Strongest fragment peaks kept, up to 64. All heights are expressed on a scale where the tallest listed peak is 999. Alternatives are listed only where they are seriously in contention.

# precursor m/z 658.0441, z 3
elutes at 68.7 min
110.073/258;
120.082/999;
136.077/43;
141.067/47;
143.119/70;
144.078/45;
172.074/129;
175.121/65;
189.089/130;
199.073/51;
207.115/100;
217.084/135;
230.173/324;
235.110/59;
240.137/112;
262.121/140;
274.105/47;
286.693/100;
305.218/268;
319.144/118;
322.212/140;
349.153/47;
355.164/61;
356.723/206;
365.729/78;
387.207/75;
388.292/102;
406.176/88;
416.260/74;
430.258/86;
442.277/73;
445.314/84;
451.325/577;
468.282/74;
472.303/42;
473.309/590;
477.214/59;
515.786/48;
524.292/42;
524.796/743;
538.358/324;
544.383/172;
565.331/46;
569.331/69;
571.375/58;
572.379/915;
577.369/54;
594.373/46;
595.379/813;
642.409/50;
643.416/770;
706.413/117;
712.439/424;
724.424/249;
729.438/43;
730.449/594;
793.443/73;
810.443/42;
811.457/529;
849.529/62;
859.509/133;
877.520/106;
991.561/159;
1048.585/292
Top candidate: (tmtpro)-PAVASFNGLSEGSK(tmtpro) [99%]
PTMs: a TMTpro tag on the N-terminus and a TMTpro tag on K14; Formula: C75[13C]14H144N18[15N]4O27; Share of listed intensity explained: 74%; Source protein: Microtubule-associated protein 1B (Map1b, P14873); Position in protein: 1174-1187; Neutral mass: 1971.110 Da; Residues the ladder does not order: none
Interpreted peaks: 120.082 immonium F; 572.379 b3+; 595.379 y3+; 643.416 b4+; 730.449 b5+; 473.309 b2+; 451.325 y1+; 811.457 y5+; 712.439 b5-H2O+; 538.358 y2+; 1048.585 b8+; 305.218 whole tag; 724.424 y4+; 544.383 a3+; 991.561 b7+; 262.121 int(FN); 217.084 int(SE); 859.509 b6-H2O+; 189.089 int(SE-CO); 172.074 int(NG); 319.144 int(FNG); 706.413 y4-H2O+; 877.520 b6+; 207.115 int(SF-CO); 406.176 int(SFNG); 445.314 a2+; 793.443 y5-H2O+; 849.529 a6+; 235.110 int(SF); 577.369 y3-H2O+; 199.073 int(SE-H2O); 349.153 int(SFN); 274.105 int(SEG); 144.078 int(NG-CO); 524.292 y13+++

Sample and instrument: Species: Mus musculus. Experimental condition: material: whole brain. Enzyme: trypsin. The instrument in this experiment was Q Exactive HF-X; ions were fragmented by HCD.